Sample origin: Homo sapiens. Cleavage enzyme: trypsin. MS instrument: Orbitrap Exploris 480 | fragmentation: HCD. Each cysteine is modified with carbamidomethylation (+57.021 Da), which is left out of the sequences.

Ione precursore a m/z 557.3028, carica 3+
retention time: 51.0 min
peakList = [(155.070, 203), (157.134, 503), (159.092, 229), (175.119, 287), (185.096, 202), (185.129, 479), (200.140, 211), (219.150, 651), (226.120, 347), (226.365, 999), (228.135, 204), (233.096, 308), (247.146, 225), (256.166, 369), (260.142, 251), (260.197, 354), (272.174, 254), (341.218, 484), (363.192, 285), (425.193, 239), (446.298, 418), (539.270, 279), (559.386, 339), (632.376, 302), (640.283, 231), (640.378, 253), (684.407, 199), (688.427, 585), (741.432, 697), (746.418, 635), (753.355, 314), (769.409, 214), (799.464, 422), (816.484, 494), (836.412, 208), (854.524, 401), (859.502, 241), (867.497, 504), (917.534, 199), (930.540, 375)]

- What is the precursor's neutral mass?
  1668.887 Da [(m/z − 1.00728) × 3].

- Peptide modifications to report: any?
  The answer is no.

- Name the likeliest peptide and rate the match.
  TWHSQLTQEISVLK
Conf.: 99%
Other candidates: none

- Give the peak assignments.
  y2+ (260.197) | y4+ (446.298) | y5+ (559.386) | y6+ (688.427) | y7+ (816.484) | y8+ (917.534) | b3+ (425.193) | b5+ (640.283) | b6+ (753.355) | y7-NH3+ (799.464) | b7-H2O+ (836.412) | a2+ (260.142) | Imm-W (159.092)

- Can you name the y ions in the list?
  y2, y4, y5, y6, y7 and y8.

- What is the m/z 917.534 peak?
  m/z 917.534 represents y8+, namely the last 8 residues (TQEISVLK), charge 1+.

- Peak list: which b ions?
  b3, b5 and b6.